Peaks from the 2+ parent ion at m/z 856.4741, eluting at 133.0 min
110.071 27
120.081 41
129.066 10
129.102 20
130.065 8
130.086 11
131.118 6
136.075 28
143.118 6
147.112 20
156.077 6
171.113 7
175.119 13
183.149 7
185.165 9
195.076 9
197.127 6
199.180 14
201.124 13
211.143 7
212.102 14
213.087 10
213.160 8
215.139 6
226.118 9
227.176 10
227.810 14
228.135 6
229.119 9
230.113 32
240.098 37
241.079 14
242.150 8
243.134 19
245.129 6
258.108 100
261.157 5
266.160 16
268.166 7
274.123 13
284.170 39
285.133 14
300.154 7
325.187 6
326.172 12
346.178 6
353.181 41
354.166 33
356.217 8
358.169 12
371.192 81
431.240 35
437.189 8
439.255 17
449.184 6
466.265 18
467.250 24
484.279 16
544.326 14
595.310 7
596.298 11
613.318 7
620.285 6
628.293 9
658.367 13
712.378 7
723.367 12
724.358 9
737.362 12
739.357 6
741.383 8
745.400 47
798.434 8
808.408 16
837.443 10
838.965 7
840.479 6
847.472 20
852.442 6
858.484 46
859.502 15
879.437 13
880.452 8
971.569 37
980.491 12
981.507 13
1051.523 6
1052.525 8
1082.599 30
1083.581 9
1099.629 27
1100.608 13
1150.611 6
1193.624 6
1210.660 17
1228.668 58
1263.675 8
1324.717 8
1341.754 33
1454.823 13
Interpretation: QEIIEQLLSNIFHK, very high
Chemical formula: C78H126N20O23
Calculated monoisotopic mass: 1710.9305 Da
Share of listed intensity explained: 70%
Species: Mus musculus
Marked peaks:
258.11,b2
371.19,b3
1228.67,y10
745.40,y6
858.48,y7
353.18,b3-H2O
120.08,imm(F)
284.17,y2
240.10,b2-H2O
971.57,y8
431.24,y3
354.17,b3-NH3
1341.75,y11
230.11,a2
1082.60,y9-NH3
110.07,imm(H)
1099.63,y9
467.25,b4-NH3
847.47,prec-H2O^2
147.11,y1
129.10,y1-H2O
243.13,int(EI)
466.27,b4-H2O
1210.66,y10-H2O
266.16,y2-H2O
484.28,b4
199.18,int(II-CO)
544.33,y4
241.08,b2-NH3
285.13,int(FH)
1454.82,y12
201.12,int(LS)
658.37,y5
723.37,b6-H2O
130.09,y1-NH3
596.30,b5-NH3
227.18,int(II)
837.44,b7-NH3
724.36,b6-NH3
741.38,b6
1324.72,y11-NH3
356.22,int(EII)
242.15,int(QL)
595.31,b5-H2O
613.32,b5
215.14,int(EI-CO)
840.48,y7-H2O
228.14,int(NI)
1150.61,b10-H2O

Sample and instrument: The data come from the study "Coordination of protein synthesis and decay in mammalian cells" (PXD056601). Biological source: Mus musculus. The protease here was trypsin. MS/MS on Orbitrap Exploris 480, fragmentation by HCD.